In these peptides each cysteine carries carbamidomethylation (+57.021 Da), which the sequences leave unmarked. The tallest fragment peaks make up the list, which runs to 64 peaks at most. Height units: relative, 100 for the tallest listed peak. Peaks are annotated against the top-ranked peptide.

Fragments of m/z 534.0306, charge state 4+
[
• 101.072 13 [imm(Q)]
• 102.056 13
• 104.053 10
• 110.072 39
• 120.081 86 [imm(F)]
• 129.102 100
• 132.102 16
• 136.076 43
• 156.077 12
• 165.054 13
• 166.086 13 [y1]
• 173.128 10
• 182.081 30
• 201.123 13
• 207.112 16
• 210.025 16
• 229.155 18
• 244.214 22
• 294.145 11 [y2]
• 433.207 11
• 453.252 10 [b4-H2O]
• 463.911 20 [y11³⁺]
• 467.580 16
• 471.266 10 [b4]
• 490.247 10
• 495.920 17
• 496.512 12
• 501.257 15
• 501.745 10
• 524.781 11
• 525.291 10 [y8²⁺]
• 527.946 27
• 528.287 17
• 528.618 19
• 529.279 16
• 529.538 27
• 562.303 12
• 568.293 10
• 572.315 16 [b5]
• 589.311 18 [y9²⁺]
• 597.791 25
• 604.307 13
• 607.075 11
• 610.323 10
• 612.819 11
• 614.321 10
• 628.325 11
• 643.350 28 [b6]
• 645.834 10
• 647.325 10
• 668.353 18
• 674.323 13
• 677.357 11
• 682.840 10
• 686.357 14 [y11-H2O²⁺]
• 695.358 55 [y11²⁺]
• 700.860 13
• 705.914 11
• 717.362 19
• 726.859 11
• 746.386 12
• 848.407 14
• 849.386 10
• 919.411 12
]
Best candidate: RINSTATPDQDRDKIKQF, probability 0.90
Chemical formula: C90H149N29O31
Monoisotopic mass: 2132.0974 Da
Precursor error: -1.9 ppm
Explained intensity: 26%
Bonds covered: 8 of 17
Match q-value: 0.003
Species: Homo sapiens
Measured neutral mass: 2132.093 Da

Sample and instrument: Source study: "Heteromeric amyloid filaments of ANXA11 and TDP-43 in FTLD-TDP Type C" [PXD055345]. Sampled organism(s): Homo sapiens. Conditions of this sample: material: prefrontal cortex, sarkosyl-insoluble filament extract; clinical group: FTLD-TDP type C; extract: sarkosyl-insoluble, chymotrypsin digest; fraction: 4. Digested with chymotrypsin. How were the spectra acquired? On Q Exactive Plus, using HCD.